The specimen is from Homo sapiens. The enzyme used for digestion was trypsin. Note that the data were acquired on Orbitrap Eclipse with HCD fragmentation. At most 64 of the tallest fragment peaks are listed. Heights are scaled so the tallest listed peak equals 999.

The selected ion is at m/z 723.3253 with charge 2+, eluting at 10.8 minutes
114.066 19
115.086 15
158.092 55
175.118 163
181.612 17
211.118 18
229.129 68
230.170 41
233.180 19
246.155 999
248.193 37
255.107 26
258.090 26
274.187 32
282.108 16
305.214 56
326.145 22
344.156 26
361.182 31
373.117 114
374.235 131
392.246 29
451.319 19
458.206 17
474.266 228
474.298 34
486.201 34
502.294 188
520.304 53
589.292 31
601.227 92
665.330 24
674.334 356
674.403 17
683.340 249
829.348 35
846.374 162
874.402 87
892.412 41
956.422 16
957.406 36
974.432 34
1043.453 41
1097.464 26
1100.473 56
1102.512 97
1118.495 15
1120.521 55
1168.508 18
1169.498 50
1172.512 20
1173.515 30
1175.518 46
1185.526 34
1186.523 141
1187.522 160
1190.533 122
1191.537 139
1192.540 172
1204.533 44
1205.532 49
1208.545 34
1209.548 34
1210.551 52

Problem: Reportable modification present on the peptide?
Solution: Yes. What should be reported: a TMTpro tag on the N-terminus, phosphorylation on S1 and carbamidomethylation on C4.

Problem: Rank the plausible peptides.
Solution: [TMTpro]-S[Phospho]QPC[Carbamidomethyl]DLDAR 99%

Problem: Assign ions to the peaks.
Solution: 158.092 -> y1-NH3, 175.118 -> y1, 229.129 -> y2-NH3, 246.155 -> y2, 258.090 -> int(PC[Carbamidomethyl]), 305.214 -> cleaved tag, 344.156 -> y3-NH3, 361.182 -> y3, 373.117 -> int(PC[Carbamidomethyl]D), 474.266 -> y4, 486.201 -> int(PC[Carbamidomethyl]DL), 502.294 -> b2-H3PO4, 589.292 -> y5, 601.227 -> int(PC[Carbamidomethyl]DLD), 674.334 -> p-H3PO4^2, 829.348 -> y7-NH3, 846.374 -> y7, 874.402 -> b5-H3PO4, 956.422 -> y8-H2O, 957.406 -> y8-NH3, 974.432 -> y8, 1102.512 -> b7-H3PO4

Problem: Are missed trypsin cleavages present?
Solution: There are none.

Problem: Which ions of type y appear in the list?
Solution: y1, y2, y3, y4, y5, y7 and y8.

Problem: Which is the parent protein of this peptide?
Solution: Protein FAM53C (FAM53C, Q9NYF3), residues 273 to 281.

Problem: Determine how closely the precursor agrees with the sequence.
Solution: The error is +1.3 ppm relative to the theoretical m/z of 723.3244.